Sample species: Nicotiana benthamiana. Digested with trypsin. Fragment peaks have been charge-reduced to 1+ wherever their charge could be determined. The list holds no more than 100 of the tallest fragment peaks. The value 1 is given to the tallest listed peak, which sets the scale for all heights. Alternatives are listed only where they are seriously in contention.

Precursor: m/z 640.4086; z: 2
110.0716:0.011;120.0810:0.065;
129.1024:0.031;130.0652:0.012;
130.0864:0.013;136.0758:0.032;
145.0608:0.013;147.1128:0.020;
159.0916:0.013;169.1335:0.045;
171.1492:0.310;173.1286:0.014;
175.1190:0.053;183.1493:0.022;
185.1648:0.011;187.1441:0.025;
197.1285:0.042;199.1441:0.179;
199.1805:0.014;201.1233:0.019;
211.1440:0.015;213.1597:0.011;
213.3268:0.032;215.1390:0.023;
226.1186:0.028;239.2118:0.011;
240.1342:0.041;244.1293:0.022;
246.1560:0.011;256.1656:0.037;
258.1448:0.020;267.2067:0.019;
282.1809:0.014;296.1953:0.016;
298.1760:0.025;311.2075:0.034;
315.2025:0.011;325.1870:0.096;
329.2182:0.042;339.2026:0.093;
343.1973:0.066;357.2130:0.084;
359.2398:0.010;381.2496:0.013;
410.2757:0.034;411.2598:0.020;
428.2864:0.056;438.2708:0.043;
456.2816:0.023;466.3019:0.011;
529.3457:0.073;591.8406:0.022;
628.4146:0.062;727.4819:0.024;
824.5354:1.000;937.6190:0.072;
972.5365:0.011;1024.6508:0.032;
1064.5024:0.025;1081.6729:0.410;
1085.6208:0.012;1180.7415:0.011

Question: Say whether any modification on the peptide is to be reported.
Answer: None.

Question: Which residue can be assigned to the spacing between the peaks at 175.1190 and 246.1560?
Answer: The two peaks differ by 71.0370; this matches alanine (A), residue mass 71.0371.

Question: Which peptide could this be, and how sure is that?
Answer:
1) VVGSLPVVGLIAR, almost certain

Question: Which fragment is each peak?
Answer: y8 at 824.5354 | y11 at 1081.6729 | a2 at 171.1492 | b2 at 199.1441 | b4-H2O at 325.1870 | internal VGSL at 357.2130 | y5 at 529.3457 | y9 at 937.6190 | b4 at 343.1973 | y6 at 628.4146 | a5 at 428.2864 | y1 at 175.1190 | internal PV-CO at 169.1335 | b5-H2O at 438.2708 | internal PV at 197.1285 | internal GSL-H2O at 240.1342 | b3 at 256.1656 | y10 at 1024.6508 | internal VGS-H2O at 226.1186 | internal SLP at 298.1760 | y7 at 727.4819 | b5 at 456.2816 | internal VGS at 244.1293 | internal LP-CO at 183.1493 | internal GSL at 258.1448 | internal SL at 201.1233 | internal PVV at 296.1953 | internal LP at 211.1440 | internal SL-CO at 173.1286 | internal GS at 145.0608 | y2 at 246.1560 | y12 at 1180.7415 | internal PVVGL at 466.3019 | a4 at 315.2025 | y3 at 359.2398